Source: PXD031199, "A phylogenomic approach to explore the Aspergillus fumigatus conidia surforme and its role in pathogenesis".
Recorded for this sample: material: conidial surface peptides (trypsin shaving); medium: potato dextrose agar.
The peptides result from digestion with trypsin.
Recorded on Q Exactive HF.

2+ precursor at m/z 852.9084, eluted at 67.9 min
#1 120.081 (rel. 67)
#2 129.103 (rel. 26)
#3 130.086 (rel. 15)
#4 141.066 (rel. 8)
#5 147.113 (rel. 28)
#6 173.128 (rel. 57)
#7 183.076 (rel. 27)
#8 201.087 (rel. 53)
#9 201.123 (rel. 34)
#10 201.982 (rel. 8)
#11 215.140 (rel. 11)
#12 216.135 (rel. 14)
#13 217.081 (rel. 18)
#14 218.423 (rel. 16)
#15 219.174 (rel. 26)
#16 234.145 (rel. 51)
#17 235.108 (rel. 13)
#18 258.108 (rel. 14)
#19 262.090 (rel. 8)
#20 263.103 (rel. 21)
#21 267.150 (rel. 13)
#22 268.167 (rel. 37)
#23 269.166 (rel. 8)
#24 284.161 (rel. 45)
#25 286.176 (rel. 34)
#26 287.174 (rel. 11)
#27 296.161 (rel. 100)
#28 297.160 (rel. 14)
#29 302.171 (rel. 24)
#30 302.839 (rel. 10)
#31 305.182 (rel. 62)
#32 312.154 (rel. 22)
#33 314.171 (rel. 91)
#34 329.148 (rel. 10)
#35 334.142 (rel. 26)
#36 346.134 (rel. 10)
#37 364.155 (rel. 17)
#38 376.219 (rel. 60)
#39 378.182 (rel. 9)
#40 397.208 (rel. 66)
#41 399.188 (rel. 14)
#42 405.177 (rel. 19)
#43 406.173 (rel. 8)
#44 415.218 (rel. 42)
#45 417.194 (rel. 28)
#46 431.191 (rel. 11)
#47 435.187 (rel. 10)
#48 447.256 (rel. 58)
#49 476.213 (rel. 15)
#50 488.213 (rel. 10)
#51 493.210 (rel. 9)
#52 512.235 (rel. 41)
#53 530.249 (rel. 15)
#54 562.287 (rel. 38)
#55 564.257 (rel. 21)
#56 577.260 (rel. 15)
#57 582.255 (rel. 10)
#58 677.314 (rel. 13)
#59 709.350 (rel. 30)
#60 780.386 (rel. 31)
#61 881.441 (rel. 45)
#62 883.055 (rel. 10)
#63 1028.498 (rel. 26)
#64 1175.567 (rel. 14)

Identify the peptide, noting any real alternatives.
[Acetyl]-ASLTDFFTAFDAAASK
Confidence: 0.99
Also possible: none

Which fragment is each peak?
{"147.11": "y1", "234.15": "y2", "305.18": "y3", "376.22": "y4", "447.26": "y5", "562.29": "y6", "709.35": "y7", "780.39": "y8", "881.44": "y9", "1028.50": "y10", "1175.57": "y11", "201.09": "b2", "314.17": "b3", "415.22": "b4", "530.25": "b5", "677.31": "b6", "129.10": "y1-H2O", "130.09": "y1-NH3", "216.14": "y2-H2O", "287.17": "y3-H2O", "183.08": "b2-H2O", "296.16": "b3-H2O", "397.21": "b4-H2O", "512.24": "b5-H2O", "286.18": "a3", "173.13": "int SL-CO", "201.12": "int SL", "215.14": "int LT", "217.08": "int TD", "235.11": "int DF-CO", "258.11": "int DAA", "263.10": "int DF", "284.16": "int SLT-H2O", "302.17": "int SLT", "329.15": "int DAAA", "334.14": "int AFD", "405.18": "int AFDA", "435.19": "int TAFD", "120.08": "Imm-F"}

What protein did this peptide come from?
Acyl-CoA-binding protein (IFM53868_03001, A0ABQ1AFQ1, Aspergillus udagawae), residues 2 to 17; it is shared, with other genes numbering 4.

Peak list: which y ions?
y1, y2, y3, y4, y5, y6, y7, y8, y9, y10 and y11.